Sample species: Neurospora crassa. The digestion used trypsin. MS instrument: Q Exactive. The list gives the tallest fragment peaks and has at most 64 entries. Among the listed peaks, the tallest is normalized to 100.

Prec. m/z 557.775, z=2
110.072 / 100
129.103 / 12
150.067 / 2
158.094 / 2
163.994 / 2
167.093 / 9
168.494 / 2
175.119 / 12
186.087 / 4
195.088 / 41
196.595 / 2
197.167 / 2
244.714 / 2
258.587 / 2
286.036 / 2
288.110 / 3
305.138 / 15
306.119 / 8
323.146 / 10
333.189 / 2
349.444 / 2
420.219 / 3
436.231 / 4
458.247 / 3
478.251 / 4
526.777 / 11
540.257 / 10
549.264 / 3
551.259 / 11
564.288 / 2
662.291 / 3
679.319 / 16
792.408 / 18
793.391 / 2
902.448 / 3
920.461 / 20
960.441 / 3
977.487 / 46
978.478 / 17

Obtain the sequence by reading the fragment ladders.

For precursor m/z 557.775 and charge 2+: neutral mass 1113.535 Da.

y-ion ladder, read starting at the C-terminus, from H2O plus a proton (19.018):
y1 175.119: +156.101 = R
y3 333.189: +158.070 = a gap consistent with A + S, or G + T
y4 420.219: +87.030 = S
y5 551.259: +131.040 = M
y6 679.319: +128.060 = Q
y7 792.408: +113.089 = L/I
y8 920.461: +128.053 = Q
y9 977.487: +57.026 = G
Last y ion to MH+: 137.06 = H

Reading the b ions from the N-terminus, with a proton (1.007) as the start:
b2 195.088: +194.081 = a gap consistent with G + H
b3 323.146: +128.058 = Q
b4 436.231: +113.085 = L/I
b5 564.288: +128.057 = Q

These singly charged ions give only part of the sequence: HGQLQMS[158.070]R. Any L could be I.

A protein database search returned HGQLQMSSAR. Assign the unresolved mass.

The gap of 158.070 is SA, calculated 158.069.
Calculated mass 1113.535 Da; observed 1113.535 Da.

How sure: very high, 99%
Annotated peaks: 110.07 (Imm-H), 158.09 (y(1)-NH3), 167.09 (a(2)), 175.12 (y(1)), 186.09 (internal-GQ), 195.09 (b(2)), 305.14 (b(3)-H2O), 306.12 (b(3)-NH3), 323.15 (b(3)), 333.19 (y(3)), 420.22 (y(4)), 436.23 (b(4)), 549.26 (precursor-NH3++), 551.26 (y(5)), 564.29 (b(5)), 662.29 (y(6)-NH3), 679.32 (y(6)), 792.41 (y(7)), 902.45 (y(8)-H2O), 920.46 (y(8)), 977.49 (y(9))